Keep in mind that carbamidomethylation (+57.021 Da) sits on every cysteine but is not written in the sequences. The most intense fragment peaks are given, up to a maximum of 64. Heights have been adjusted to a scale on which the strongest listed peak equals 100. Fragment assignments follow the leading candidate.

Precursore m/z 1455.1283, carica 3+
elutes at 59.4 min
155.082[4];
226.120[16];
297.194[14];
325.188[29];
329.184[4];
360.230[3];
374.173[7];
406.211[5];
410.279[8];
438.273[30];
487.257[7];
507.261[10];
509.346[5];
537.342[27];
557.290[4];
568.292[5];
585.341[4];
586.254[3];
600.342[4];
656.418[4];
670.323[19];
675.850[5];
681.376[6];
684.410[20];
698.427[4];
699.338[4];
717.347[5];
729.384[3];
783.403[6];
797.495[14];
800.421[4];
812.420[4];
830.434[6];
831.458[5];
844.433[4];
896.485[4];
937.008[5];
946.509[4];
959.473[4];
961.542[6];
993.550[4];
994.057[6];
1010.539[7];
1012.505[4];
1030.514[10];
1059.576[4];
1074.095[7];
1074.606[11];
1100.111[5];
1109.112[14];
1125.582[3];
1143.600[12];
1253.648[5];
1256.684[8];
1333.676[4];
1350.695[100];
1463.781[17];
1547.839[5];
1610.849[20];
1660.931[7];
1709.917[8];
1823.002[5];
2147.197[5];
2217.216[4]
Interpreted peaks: 406.211 y3, 507.261 y4, 670.323 y5, 783.403 y6, 1010.539 y8, 1253.648 y10, 1350.695 y11, 675.850 y11^2, 1463.781 y12, 1610.849 y13, 1709.917 y14, 1823.002 y15, 961.542 y16^2, 2147.197 y19, 1074.095 y19^2, 717.347 b6, 830.434 b7, 959.473 b8, 1030.514 b9, 1143.600 b10, 1256.684 b11, 1547.839 b13, 1660.931 b14, 1059.576 b18^2, 2217.216 b19, 1109.112 b19^2, 1333.676 y11-17, 586.254 b5-18, 699.338 b6-18, 812.420 b7-18, 1012.505 b9-18, 1125.582 b10-18, 937.008 b16-18^2, 993.550 b17-18^2, 1100.111 b19-18^2, 155.082 internal-PG, 226.120 internal-PGA, 325.188 internal-VPGA, 329.184 internal-TLN, 360.230 internal-LVF, 374.173 internal-PFE, 438.273 internal-PGAVL, 487.257 internal-PFEL, 537.342 internal-PGAVLV, 568.292 internal-PGWNL, 600.342 internal-PFELI, 681.376 internal-PGWNLI, 729.384 internal-PFELIE, 994.057 b17-18^2+i
Call: ETPFELIEALLKYIETLNVPGAVLVFLPGWNLIYTMQK [99%]
PTMs: none; Elemental formula: C209H324N44O55S; Precursor mass error: +0.0 ppm; Backbone bonds with an ion: 22 of 37; Protein: ATP-dependent RNA helicase A (DHX9, Q08211); Taxon: Homo sapiens

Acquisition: The sample was prepared from Homo sapiens. The protein sample was treated with trypsin for digestion. Fragmentation = HCD.